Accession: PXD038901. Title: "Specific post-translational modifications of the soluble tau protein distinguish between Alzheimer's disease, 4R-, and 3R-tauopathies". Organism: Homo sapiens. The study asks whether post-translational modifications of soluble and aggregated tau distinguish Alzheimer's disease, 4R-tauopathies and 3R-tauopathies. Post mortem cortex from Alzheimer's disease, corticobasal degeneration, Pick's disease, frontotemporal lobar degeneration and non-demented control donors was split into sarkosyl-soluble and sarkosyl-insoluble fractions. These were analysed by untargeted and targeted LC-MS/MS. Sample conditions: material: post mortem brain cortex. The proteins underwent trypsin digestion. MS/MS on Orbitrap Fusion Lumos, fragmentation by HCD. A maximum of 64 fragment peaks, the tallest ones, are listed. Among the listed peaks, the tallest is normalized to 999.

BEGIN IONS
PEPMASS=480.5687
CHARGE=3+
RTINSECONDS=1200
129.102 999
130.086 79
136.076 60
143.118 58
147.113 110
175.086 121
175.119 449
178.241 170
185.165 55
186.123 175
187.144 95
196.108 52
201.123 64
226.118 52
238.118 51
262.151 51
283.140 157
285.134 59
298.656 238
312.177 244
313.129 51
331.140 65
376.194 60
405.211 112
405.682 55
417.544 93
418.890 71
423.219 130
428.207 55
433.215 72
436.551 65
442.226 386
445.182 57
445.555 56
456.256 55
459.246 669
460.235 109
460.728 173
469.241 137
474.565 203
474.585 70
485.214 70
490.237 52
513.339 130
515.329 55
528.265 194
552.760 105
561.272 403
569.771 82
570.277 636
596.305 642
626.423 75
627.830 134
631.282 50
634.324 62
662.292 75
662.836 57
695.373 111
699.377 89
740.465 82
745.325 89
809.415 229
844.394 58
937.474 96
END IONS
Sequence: DGKW[Oxidation]QNVHFHR
Match probability: 90%
Monoisotopic mass: 1438.6854 Da; Precursor mass error: -0.8 ppm; Bonds covered: 10 of 10; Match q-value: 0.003; Neutral mass: 1438.684 Da; Order taken from the database: none
Peaks accounted for: 175.119: y1+ | 186.123: GK internal | 283.140: b3-H2O+ | 285.134: HF internal | 298.656: y4++ | 312.177: y2+ | 331.140: W[Oxidation]Q internal | 405.211: y6++ | 423.219: y9+++ | 442.226: y10+++ | 445.182: W[Oxidation]QN internal | 459.246: y3+ | 460.728: y7-NH3++ | 469.241: y7++ | 474.565: prec-H2O+++ | 485.214: b4-H2O+ | 570.277: y8++ | 596.305: y4+ | 631.282: b5+ | 634.324: y9++ | 662.836: y10++ | 695.373: y5+ | 745.325: b6+ | 809.415: y6+ | 844.394: b7+ | 937.474: y7+